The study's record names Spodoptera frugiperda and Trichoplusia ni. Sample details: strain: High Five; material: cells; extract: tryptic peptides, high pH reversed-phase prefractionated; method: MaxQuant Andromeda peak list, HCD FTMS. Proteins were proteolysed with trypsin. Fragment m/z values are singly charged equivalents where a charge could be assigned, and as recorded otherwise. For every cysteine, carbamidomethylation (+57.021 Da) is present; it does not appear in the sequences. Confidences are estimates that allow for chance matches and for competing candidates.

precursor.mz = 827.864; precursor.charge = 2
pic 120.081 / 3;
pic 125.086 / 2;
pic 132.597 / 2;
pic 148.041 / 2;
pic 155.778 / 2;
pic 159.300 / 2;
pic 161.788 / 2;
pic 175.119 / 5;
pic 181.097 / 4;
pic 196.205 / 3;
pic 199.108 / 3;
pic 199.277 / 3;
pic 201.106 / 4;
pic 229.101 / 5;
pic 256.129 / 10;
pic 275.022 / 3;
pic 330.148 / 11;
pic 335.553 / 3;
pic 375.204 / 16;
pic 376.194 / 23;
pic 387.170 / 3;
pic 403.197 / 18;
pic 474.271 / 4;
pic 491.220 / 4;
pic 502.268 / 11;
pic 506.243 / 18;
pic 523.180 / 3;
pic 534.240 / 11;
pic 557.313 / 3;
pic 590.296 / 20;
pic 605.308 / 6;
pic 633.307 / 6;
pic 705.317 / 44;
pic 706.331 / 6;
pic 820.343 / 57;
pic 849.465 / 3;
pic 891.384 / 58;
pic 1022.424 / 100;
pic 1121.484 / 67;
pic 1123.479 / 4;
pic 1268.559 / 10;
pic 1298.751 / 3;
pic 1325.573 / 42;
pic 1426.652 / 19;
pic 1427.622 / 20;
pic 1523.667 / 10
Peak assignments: 175.119: y1 +R | 376.194: y3 +NS | 491.220: y4 +D | 590.296: y5 +V | 705.317: y6 +D | 820.343: y7 +N[+0.9840] | 891.384: y8 +A | 1022.424: y9 +M | 1121.484: y10 +V | 1268.559: y11 +F | 1325.573: y12 +G | 1523.667: y14 +PT | 229.101: b2 +MP | 330.148: b3 +T | 387.170: b4 +G | 534.240: b5 +F | 633.307: b6 +V | 201.106: a2 | 506.243: a5 | 181.097: int(PT-H2O) | 199.108: int(PT) | 256.129: int(PTG) | 403.197: int(PTGF) | 502.268: int(PTGFV) | 120.081: imm F
Sequence: MPTGFVMAN[+0.9840]DVDNSR (prob. 99%)
Monoisotopic mass: 1653.7127 Da